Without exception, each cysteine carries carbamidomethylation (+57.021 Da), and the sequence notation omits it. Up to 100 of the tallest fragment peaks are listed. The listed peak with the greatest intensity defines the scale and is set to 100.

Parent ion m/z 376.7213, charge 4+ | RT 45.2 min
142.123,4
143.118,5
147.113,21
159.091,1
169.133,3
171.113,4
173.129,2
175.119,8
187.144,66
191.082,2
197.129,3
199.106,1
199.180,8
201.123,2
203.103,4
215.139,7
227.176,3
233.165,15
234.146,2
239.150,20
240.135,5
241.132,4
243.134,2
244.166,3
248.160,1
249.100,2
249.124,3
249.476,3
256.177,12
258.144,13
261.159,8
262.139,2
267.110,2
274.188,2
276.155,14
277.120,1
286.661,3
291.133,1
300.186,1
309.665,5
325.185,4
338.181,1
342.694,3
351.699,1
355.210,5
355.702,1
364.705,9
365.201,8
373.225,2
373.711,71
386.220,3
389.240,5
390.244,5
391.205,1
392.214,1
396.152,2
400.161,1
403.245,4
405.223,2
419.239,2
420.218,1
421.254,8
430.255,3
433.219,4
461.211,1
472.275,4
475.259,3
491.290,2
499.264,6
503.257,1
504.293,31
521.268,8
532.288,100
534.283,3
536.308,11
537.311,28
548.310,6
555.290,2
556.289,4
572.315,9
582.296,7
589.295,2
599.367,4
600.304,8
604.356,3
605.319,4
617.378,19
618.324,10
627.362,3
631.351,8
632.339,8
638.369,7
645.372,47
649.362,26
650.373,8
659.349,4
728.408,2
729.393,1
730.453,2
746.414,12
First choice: VRFEILPTRSGTK 99%
Modified residues: none
Elemental formula: C67H114N20O19
Error: -0.5 ppm
Protein: protein-glutamine gamma-glutamyltransferase (TGM3, F6YMM5)
Protein positions: 658-670
Order not fixed by the main ion series: V1-R2, S10-G11
Peak identities: 147.113 is y1+; 248.160 is y2+; 392.214 is y4+; 548.310 is y5+; 649.362 is y6+; 325.185 is y6++; 746.414 is y7+; 373.711 is y7++; 249.476 is y7+++; 430.255 is y8++; 256.177 is b2+; 403.245 is b3+; 532.288 is b4+; 645.372 is b5+; 631.351 is y6-H2O+; 632.339 is y6-NH3+; 728.408 is y7-H2O+; 729.393 is y7-NH3+; 364.705 is y7-H2O++; 365.201 is y7-NH3++; 239.150 is b2-NH3+; 386.220 is b3-NH3+; 627.362 is b5-H2O+; 504.293 is a4+; 617.378 is a5+; 171.113 is PT-CO internal; 199.106 is PT internal; 199.180 is IL-CO internal; 215.139 is EI-CO internal; 227.176 is IL internal; 243.134 is EI internal; 249.124 is FE-CO internal; 277.120 is FE internal; 355.210 is PTR internal; 433.219 is RFE internal; 499.264 is PTRSG internal

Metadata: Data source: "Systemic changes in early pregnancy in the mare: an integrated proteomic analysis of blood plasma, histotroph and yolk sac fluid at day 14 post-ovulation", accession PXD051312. The sample analysed here came from Equus caballus. Proteolytic enzyme: trypsin. Peptide fragmentation: HCD.